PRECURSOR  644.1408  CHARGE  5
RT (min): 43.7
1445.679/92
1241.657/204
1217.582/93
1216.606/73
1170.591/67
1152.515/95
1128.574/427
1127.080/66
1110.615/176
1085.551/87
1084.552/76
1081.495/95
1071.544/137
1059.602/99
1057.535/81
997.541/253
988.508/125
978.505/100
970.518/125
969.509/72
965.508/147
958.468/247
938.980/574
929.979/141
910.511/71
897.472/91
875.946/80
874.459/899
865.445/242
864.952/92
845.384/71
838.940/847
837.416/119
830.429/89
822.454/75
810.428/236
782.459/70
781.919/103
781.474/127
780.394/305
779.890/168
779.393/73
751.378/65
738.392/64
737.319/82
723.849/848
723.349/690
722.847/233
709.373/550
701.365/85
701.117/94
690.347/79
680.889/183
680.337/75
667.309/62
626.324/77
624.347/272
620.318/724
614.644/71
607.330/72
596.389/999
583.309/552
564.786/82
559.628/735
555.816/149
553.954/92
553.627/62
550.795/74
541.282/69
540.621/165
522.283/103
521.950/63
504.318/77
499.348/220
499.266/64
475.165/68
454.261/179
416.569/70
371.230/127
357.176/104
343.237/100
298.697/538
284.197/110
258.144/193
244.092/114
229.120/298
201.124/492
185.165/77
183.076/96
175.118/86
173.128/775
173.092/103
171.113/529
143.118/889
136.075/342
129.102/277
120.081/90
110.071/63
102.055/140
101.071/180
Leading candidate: AVIDQYFKYLVEAGGSDLHLSEGQPPKVR
Match probability: 0.99
Calculated mass: 3215.6615 Da; Backbone bonds with an ion: 21 of 28; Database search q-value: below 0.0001; Protein: Twitching motility protein (Amuc_0166, B2ULW6); Protein positions: 2-30; Protein's organism: Akkermansia muciniphila; Observed mass: 3215.668 Da
Marked peaks: 101.071 [immonium Q], 102.055 [immonium E], 110.071 [immonium H], 120.081 [immonium F], 136.075 [immonium Y], 143.118 [a2], 171.113 [b2], 175.118 [y1], 229.120 [int(ID)], 244.092 [int(DQ)], 284.197 [b3], 298.697 [y5++], 357.176 [int(IDQ)], 416.569 [y11+++], 454.261 [y12+++], 504.318 [int(KYLV)], 540.621 [y15+++], 555.816 [y10++], 559.628 [y16+++], 564.786 [b9++], 583.309 [y17+++], 596.389 [y5], 624.347 [y11++], 626.324 [y18+++], 680.889 [y12++], 690.347 [b6], 781.474 [y7], 781.919 [y14++], 810.428 [y15++], 830.429 [y16-NH3++], 837.416 [b7], 838.940 [y16++], 865.445 [y17-H2O++], 874.459 [y17++], 897.472 [y24+++], 910.511 [y8], 929.979 [y18-H2O++], 938.980 [y18++], 965.508 [b8], 978.505 [y26+++], 988.508 [y19++], 997.541 [y9], 1128.574 [b9], 1241.657 [b10]
Likely interfering peptide: TVGLLPMMDFIPNHVSR [z=3] - 201.124 [b2], 258.144 [b3], 371.230 [b4], 709.373 [y6], 822.454 [y7], 958.468 [b9], 1084.552 [y9]

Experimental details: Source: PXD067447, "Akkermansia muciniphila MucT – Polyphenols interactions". Sample: Akkermansia muciniphila ATCC BAA-835. The sample: strain: MucT (ATCC BAA-835); material: cells; medium: basal medium; treatment: vehicle control; time: 12 h. Peptides were produced with trypsin as the protease. How were the spectra acquired? On Orbitrap Exploris 480, using HCD.